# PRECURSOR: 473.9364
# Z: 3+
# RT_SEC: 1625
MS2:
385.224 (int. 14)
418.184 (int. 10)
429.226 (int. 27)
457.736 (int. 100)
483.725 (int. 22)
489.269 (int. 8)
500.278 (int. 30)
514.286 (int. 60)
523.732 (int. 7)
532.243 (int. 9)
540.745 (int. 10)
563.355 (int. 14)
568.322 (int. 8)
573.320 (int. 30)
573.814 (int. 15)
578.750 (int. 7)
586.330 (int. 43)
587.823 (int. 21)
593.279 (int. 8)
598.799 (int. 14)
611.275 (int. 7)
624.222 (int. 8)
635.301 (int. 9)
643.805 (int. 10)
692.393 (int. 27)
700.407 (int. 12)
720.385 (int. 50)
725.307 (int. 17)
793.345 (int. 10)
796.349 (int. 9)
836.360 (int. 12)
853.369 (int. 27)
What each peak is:
  429.226 b(7)++
  457.736 b(8)++
  514.286 b(9)++
  563.355 y(5)
  573.320 b(5)
  692.393 a(6)
  700.407 y(6)
  720.385 b(6)
Match: RVPYGFHGLFVK (90%)
Mods: none; Chemical formula: C70H102N18O14; Calculated monoisotopic mass: 1418.7823 Da; Mass error: +3.6 ppm; Bond coverage: 5 of 11; Neutral mass: 1418.787 Da

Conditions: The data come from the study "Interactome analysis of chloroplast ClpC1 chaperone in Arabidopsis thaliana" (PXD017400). The sample originates from Arabidopsis thaliana. Recorded for this sample: material: rosette leaf, StrepTactin affinity eluate. Digestion: trypsin. Which instrument? Q Exactive.